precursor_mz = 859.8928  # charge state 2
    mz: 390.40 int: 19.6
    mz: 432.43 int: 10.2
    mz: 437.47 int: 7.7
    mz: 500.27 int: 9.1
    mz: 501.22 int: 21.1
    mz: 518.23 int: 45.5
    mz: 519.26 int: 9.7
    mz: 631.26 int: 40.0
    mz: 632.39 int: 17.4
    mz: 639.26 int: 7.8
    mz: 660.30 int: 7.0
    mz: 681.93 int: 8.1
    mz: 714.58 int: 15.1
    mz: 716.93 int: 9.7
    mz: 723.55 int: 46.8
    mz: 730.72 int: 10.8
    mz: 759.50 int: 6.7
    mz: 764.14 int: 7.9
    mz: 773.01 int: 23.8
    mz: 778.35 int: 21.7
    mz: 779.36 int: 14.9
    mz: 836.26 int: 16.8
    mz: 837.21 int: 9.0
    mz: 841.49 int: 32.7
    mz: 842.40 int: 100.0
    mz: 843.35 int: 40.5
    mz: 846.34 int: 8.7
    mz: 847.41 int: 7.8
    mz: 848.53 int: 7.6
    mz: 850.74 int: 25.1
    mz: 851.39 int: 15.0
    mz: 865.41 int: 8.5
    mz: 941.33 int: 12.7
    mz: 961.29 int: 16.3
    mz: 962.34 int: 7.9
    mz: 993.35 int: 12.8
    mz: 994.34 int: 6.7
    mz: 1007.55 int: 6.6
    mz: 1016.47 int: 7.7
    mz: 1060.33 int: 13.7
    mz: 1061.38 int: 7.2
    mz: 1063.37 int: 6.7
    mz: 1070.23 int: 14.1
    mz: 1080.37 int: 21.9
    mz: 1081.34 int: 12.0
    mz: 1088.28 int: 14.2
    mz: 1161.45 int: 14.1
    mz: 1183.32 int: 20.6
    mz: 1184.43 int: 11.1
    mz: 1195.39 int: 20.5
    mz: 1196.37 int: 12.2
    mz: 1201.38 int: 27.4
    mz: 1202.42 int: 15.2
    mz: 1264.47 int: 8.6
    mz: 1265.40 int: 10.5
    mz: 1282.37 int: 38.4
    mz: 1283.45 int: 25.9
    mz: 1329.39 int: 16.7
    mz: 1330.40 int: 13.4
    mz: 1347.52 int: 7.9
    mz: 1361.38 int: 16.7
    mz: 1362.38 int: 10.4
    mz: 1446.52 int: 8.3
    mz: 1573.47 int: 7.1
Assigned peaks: {"518.23": "y4", "631.26": "y5 +I", "778.35": "y6 +F", "865.41": "y7 +S", "993.35": "y8 +Q", "1080.37": "y9 +S", "1195.39": "y10 +D", "1282.37": "y11 +S", "723.55": "y12^2 +Y", "773.01": "y13^2 +V", "639.26": "b6", "941.33": "b9 +SQS", "1088.28": "b10 +F", "1201.38": "b11 +I", "1329.39": "b12 +Q", "1063.37": "y9-17", "1264.47": "y11-18", "1265.40": "y11-17", "836.26": "b8-18", "1070.23": "b10-18", "1183.32": "b11-18", "1060.33": "a10", "850.74": "parent-18^2", "519.26": "y4 iso1", "632.39": "y5 iso1", "994.34": "y8 iso1", "1081.34": "y9 iso1", "1184.43": "b11-18 iso1", "1196.37": "y10 iso1", "1202.42": "b11 iso1", "1283.45": "y11 iso1", "1330.40": "b12 iso1"}
Potential peptides:
  SSVYSDSQSFIQNEK (confident)
PTMs: none; Molecular formula: C73H111N19O29; Monoisotopic mass: 1717.7795 Da; Share of listed intensity explained: 56%; Bond coverage: 11 of 14; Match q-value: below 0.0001; Precursor neutral mass: 1717.771 Da

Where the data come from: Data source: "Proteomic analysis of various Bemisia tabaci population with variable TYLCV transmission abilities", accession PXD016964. Sample origin: Bemisia tabaci. Experimental condition: material: whole adult insects; medium: cotton seedlings. Proteins were digested with trypsin. The spectra were recorded on LTQ Orbitrap Velos. Fragment tolerance: 0.5 m/z.